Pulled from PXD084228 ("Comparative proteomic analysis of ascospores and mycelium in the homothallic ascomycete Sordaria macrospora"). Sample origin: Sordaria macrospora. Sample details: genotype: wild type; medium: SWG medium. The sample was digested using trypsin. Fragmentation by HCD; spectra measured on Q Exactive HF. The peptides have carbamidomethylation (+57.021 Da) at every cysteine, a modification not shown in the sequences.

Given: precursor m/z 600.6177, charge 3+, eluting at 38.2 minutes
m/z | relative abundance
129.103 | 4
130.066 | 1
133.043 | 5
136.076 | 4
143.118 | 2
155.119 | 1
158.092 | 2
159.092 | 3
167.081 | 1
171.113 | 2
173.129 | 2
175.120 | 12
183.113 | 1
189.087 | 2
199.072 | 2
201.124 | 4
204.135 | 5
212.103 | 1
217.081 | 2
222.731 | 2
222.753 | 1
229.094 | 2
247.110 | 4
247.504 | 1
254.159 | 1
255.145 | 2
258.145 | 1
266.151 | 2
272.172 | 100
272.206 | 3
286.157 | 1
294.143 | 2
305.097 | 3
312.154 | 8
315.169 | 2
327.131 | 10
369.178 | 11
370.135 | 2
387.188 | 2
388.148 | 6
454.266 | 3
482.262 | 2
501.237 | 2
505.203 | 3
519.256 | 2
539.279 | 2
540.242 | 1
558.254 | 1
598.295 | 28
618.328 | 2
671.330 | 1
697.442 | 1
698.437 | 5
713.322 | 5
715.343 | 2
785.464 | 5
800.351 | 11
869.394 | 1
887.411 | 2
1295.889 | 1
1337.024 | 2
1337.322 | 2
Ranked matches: {"ESLGLGGGTDLSDPNDPR": "almost certain"}
PTMs: none; Share of listed intensity explained: 72%; Bonds covered: 10 of 17; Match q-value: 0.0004; Species: Sordaria macrospora
Interpreted peaks:
m/z 143.118: int(LG-CO)
m/z 158.092: y1-NH3+
m/z 171.113: int(LG)
m/z 173.129: int(SL-CO)
m/z 175.120: y1+
m/z 183.113: int(SL-H2O)
m/z 189.087: a2+
m/z 199.072: b2-H2O+
m/z 201.124: int(SL)
m/z 212.103: int(PN)
m/z 217.081: b2+
m/z 255.145: y2-NH3+
m/z 258.145: int(SLG)
m/z 272.172: y2+
m/z 312.154: b3-H2O+
m/z 327.131: int(DPN)
m/z 369.178: b4-H2O+
m/z 387.188: b4+
m/z 482.262: b5-H2O+
m/z 501.237: y4+
m/z 539.279: b6-H2O+
m/z 598.295: y5+
m/z 671.330: b8+
m/z 713.322: y6+
m/z 800.351: y7+
m/z 869.394: b10-H2O+
m/z 887.411: b10+